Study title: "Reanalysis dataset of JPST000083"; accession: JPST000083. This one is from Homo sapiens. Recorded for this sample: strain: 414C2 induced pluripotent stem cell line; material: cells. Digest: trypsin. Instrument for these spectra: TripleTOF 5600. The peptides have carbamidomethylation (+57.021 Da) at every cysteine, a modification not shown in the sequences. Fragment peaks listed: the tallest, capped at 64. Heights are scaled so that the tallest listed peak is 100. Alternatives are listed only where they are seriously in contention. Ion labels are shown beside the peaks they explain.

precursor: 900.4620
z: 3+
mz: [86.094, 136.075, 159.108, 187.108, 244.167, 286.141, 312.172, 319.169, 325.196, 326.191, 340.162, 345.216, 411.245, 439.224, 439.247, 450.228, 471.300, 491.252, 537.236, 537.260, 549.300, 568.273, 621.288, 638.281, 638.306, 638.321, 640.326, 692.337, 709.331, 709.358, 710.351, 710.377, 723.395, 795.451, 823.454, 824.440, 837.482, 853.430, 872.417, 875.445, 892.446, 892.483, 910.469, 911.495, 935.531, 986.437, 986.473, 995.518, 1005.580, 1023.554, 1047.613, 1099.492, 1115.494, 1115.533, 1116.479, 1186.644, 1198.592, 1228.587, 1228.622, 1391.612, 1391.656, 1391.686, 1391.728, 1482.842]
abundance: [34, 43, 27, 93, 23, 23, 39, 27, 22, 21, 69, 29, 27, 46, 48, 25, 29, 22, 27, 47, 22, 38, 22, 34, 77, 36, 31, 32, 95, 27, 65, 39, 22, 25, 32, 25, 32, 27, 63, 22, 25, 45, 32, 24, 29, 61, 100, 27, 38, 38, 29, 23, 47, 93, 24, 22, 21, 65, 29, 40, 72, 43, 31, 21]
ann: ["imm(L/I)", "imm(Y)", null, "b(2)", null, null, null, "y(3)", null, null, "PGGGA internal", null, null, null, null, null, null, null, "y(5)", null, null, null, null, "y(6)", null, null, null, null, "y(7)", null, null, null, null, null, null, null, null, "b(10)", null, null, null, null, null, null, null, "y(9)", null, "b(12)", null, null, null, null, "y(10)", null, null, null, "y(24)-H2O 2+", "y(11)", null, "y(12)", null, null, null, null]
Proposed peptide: SVVPGGGAVEAALSIYLENYATSMGSR
ID confidence: probable
PTMs: none | Chemical formula: C117H187N31O40S | Bond coverage: 11 of 26 | Source protein: T-complex protein 1 subunit alpha (TCP1, P17987) | Protein positions: 407-433 | Taxon: Homo sapiens | Order not fixed by the main ion series: S1-V2, V3-E10, L13-I15, N19-Y20, S23-M24, G25-R27